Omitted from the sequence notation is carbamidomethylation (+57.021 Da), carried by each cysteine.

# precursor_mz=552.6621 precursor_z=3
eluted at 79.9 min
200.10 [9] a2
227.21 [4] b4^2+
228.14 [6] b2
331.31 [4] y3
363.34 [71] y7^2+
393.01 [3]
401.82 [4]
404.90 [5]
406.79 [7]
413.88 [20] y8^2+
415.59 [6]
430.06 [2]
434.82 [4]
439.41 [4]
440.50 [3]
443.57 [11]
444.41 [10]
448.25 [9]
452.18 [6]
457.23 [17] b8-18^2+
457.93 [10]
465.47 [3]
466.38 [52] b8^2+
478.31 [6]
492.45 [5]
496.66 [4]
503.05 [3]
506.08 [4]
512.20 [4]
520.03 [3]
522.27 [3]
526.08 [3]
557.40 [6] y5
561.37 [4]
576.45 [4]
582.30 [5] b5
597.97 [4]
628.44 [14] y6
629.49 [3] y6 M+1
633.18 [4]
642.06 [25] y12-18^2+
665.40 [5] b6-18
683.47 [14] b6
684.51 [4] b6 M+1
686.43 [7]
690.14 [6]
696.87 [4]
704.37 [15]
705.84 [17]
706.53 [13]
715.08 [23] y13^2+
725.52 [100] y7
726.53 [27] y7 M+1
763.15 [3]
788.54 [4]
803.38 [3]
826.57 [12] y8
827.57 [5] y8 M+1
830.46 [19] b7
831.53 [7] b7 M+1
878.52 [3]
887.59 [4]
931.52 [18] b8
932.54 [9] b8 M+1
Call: NIKPETFTPALIALK - 0.99
Modifications: none; Calculated mass: 1654.9658 Da; Matched intensity: 69%; Bond coverage: 9 of 14; Protein: Uncharacterized protein (mhp493, Q600G2); Taxon: Mesomycoplasma hyopneumoniae; Precursor neutral mass: 1654.964 Da

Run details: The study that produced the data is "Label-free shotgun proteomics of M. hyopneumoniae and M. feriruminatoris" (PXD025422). Organisms in this study: Mesomycoplasma hyopneumoniae 232 and Mycoplasma feriruminatoris. The peptides come from proteins digested with trypsin. The mass spectrometer used was LTQ Orbitrap Velos, with CID as the fragmentation method. MS2 resolution: low (0.5 m/z tolerance).